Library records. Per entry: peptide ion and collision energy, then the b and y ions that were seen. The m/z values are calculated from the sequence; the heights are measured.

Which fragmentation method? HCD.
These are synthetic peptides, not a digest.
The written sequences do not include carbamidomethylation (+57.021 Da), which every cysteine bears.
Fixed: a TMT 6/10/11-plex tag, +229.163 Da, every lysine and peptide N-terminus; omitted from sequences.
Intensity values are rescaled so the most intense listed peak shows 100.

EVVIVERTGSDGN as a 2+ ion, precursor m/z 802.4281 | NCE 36
1. 133.061 [6] "y1"
2. 190.082 [6] "y2"
3. 305.109 [4] "y3"
4. 359.213 [98] "b1"
5. 392.141 [2] "y4"
6. 449.163 [3] "y5"
7. 458.281 [60] "b2"
8. 527.827 [15] "b7²⁺"
9. 550.210 [4] "y6"
10. 557.350 [61] "b3"
11. 578.350 [2] "b8²⁺"
12. 606.861 [2] "b9²⁺"
13. 650.377 [3] "b10²⁺"
14. 670.434 [49] "b4"
15. 706.311 [14] "y7"
16. 707.891 [100] "b11²⁺"
17. 736.401 [8] "b12²⁺"
18. 769.502 [25] "b5"
19. 835.354 [4] "y8"
20. 898.545 [11] "b6"
21. 934.422 [7] "y9"
22. 1047.506 [9] "y10"
23. 1146.575 [9] "y11"
24. 1245.643 [6] "y12"

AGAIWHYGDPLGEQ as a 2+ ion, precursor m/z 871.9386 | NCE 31
1. 147.076 [9] "y1"
2. 276.119 [2] "y2"
3. 301.207 [3] "b1"
4. 333.140 [4] "y3"
5. 358.229 [2] "b2"
6. 429.266 [11] "b3"
7. 446.225 [3] "y4"
8. 514.779 [9] "b7²⁺"
9. 542.350 [29] "b4"
10. 543.277 [52] "y5"
11. 600.804 [100] "b9²⁺"
12. 649.330 [17] "b10²⁺"
13. 658.304 [2] "y6"
14. 705.872 [20] "b11²⁺"
15. 715.326 [2] "y7"
16. 728.429 [30] "b5"
17. 734.383 [16] "b12²⁺"
18. 798.904 [36] "b13²⁺"
19. 865.488 [25] "b6"
20. 878.389 [4] "y8"
21. 1015.448 [5] "y9"
22. 1028.552 [9] "b7"
23. 1085.573 [4] "b8"
24. 1200.600 [35] "b9"

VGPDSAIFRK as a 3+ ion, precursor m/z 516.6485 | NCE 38
1. 266.692 [2] "y2²⁺"
2. 329.239 [22] "b1"
3. 340.226 [3] "y3²⁺"
4. 376.276 [29] "y1"
5. 386.260 [14] "b2"
6. 396.768 [2] "y4²⁺"
7. 432.287 [2] "y5²⁺"
8. 475.803 [100] "y6²⁺"
9. 532.377 [1] "y2"
10. 533.316 [2] "y7²⁺"
11. 581.843 [10] "y8²⁺"
12. 586.835 [5] "b9²⁺"
13. 598.340 [49] "b4"
14. 610.353 [55] "y9²⁺"
15. 679.445 [2] "y3"
16. 685.372 [15] "b5"
17. 756.409 [27] "b6"
18. 869.493 [7] "b7"
19. 950.598 [1] "y6"
20. 1016.561 [2] "b8"
21. 1162.678 [1] "y8"
22. 1219.700 [3] "y9"

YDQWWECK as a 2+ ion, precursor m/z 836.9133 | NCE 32
1. 376.276 [26] "y1"
2. 393.234 [21] "b1"
3. 508.260 [100] "b2"
4. 536.306 [48] "y2"
5. 636.319 [45] "b3"
6. 665.349 [35] "y3"
7. 822.398 [39] "b4"
8. 851.428 [57] "y4"
9. 1008.478 [24] "b5"
10. 1037.508 [29] "y5"
11. 1137.520 [28] "b6"
12. 1165.566 [33] "y6"
13. 1280.593 [22] "y7"
14. 1297.551 [6] "b7"

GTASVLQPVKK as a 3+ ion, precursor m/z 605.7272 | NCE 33
1. 287.192 [4] "b1"
2. 367.270 [3] "y2²⁺"
3. 376.276 [23] "y1"
4. 388.239 [6] "b2"
5. 459.276 [7] "b3"
6. 465.331 [100] "y4²⁺"
7. 529.360 [19] "y5²⁺"
8. 546.308 [18] "b4"
9. 585.902 [17] "y6²⁺"
10. 635.437 [4] "y7²⁺"
11. 645.377 [57] "b5"
12. 678.953 [9] "y8²⁺"
13. 714.471 [6] "y9²⁺"
14. 720.453 [14] "b10²⁺"
15. 733.534 [13] "y2"
16. 758.461 [34] "b6"
17. 764.995 [5] "y10²⁺"
18. 832.602 [5] "y3"
19. 886.520 [31] "b7"
20. 929.655 [46] "y4"
21. 1057.713 [5] "y5"

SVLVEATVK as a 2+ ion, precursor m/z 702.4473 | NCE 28
1. 317.202 [51] "b1"
2. 376.276 [93] "y1"
3. 416.271 [79] "b2"
4. 475.344 [34] "y2"
5. 529.355 [100] "b3"
6. 576.392 [46] "y3"
7. 628.423 [87] "b4"
8. 647.429 [75] "y4"
9. 757.466 [75] "b5"
10. 776.472 [88] "y5"
11. 828.503 [35] "b6"
12. 875.540 [61] "y6"
13. 929.551 [23] "b7"
14. 988.624 [44] "y7"
15. 1028.619 [11] "b8"
16. 1087.692 [18] "y8"

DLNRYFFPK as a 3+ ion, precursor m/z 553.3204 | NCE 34
1. 237.168 [13] "y2²⁺"
2. 310.702 [2] "y3²⁺"
3. 345.197 [21] "b1"
4. 364.716 [26] "b4²⁺"
5. 376.276 [28] "y1"
6. 384.236 [1] "y4²⁺"
7. 446.248 [5] "b5²⁺"
8. 458.281 [16] "b2"
9. 473.328 [100] "y2"
10. 519.782 [11] "b6²⁺"
11. 543.819 [2] "y6²⁺"
12. 572.324 [9] "b3"
13. 593.316 [12] "b7²⁺"
14. 600.840 [3] "y7²⁺"
15. 620.397 [20] "y3"
16. 641.843 [4] "b8²⁺"
17. 657.382 [35] "y8²⁺"
18. 728.425 [2] "b4"
19. 767.465 [12] "y4"
20. 930.529 [11] "y5"
21. 1038.557 [4] "b6"
22. 1185.625 [7] "b7"